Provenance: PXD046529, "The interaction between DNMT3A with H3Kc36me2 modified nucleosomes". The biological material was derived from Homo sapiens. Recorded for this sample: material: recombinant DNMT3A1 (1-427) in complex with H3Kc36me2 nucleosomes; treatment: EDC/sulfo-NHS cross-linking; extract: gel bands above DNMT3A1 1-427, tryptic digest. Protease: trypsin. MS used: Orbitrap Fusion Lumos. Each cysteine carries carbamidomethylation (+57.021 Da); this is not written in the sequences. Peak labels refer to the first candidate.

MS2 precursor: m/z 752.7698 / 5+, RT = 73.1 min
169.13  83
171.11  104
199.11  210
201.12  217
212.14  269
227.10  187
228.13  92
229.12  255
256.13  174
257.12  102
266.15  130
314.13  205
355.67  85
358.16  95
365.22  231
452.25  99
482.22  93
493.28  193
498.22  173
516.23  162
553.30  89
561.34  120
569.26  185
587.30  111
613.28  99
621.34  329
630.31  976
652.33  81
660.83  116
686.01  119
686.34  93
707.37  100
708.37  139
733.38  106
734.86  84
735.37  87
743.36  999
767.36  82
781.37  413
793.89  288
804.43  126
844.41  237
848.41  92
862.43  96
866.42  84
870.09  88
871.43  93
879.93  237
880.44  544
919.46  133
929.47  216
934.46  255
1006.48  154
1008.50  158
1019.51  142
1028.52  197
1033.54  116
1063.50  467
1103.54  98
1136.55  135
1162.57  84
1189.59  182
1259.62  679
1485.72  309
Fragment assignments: 743.36 is y15^2; 630.31 is y13^2; 1259.62 is y13; 880.44 is b9; 1063.50 is y11; 781.37 is b8; 621.34 is internal PPAVQQ; 1485.72 is y15; 793.89 is y16^2; 229.12 is b2; 844.41 is y17^2; 879.93 is y18^2; 365.22 is internal PPAV; 201.12 is a2; 929.47 is y19^2; 199.11 is internal PT; 314.13 is internal PTD; 1028.52 is y21^2; 493.28 is internal PPAVQ; 227.10 is internal PE; 569.26 is internal PTDPAS; 256.13 is internal ASP; 498.22 is b5-H2O; 516.23 is b5; 1008.50 is b10; 1006.48 is y10; 1019.51 is y21-H2O^2; 1136.55 is b11; 919.46 is y9; 266.15 is internal PPA; 804.43 is y8; 561.34 is y5; 686.01 is y21^3; 733.38 is y7; 171.11 is internal AV; 257.12 is internal QQ; 613.28 is b6; 862.43 is b9-H2O; 358.16 is b3; 482.22 is internal PTDPA; 228.13 is internal VQ; 553.30 is internal PASPTV; 1162.57 is y12
Peptide candidates:
  VEEASPPAVQQPTDPASPTVATTPEPVGSDAGDKNATK, near certain, 99%
PTMs: none
Elemental formula: C159H255N43O62
Theoretical neutral mass: 3758.8123 Da
Error: +0.1 ppm
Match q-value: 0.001
Species: Homo sapiens
Neutral mass: 3758.813 Da
Order not fixed by the main ion series: V1-E2, A4-S5, P7-A8, P12-S17, P18-T19, P24-E25, G32-D33, K34-K38